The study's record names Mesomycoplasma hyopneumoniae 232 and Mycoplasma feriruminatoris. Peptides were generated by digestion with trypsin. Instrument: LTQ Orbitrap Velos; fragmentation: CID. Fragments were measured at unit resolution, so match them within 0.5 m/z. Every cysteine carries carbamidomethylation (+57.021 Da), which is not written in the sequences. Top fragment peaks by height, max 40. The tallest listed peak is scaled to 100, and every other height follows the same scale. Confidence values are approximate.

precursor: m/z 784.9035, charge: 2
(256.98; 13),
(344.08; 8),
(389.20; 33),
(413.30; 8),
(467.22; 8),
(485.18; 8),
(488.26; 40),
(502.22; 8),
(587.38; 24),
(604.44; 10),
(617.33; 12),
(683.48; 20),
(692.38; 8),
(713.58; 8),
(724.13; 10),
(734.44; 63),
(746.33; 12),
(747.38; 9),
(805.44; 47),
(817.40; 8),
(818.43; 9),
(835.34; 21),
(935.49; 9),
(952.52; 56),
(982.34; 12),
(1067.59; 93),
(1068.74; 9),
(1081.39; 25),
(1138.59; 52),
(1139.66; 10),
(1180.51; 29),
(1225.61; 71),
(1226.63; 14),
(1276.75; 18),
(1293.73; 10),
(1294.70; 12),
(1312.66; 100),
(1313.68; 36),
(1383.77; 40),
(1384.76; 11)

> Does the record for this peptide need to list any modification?
No modifications to list.

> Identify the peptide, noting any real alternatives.
1. NAASSADFAFVVIEK	firm, 99%

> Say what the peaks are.
y(3)+	389.20
y(4)+	488.26
y(5)+	587.38
y(6)+	734.44
y(7)+	805.44
y(8)+	952.52
y(9)+	1067.59
y(10)+	1138.59
y(11)+	1225.61
y(12)+	1312.66
y(13)+	1383.77
y(13)++	692.38
b(3)+	256.98
b(4)+	344.08
b(6)+	502.22
b(7)+	617.33
b(9)+	835.34
b(10)+	982.34
b(11)+	1081.39
b(12)+	1180.51
b(13)+	1293.73
y(8)-NH3+	935.49
y(11)-H2O++	604.44
y(12)-H2O+	1294.70
y(13)-H2O++	683.48
b(6)-NH3+	485.18
b(8)-H2O+	746.33
b(9)-H2O+	817.40
y(9)+ M+1	1068.74
y(10)+ M+1	1139.66
y(11)+ M+1	1226.63
y(12)+ M+1	1313.68
y(13)+ M+1	1384.76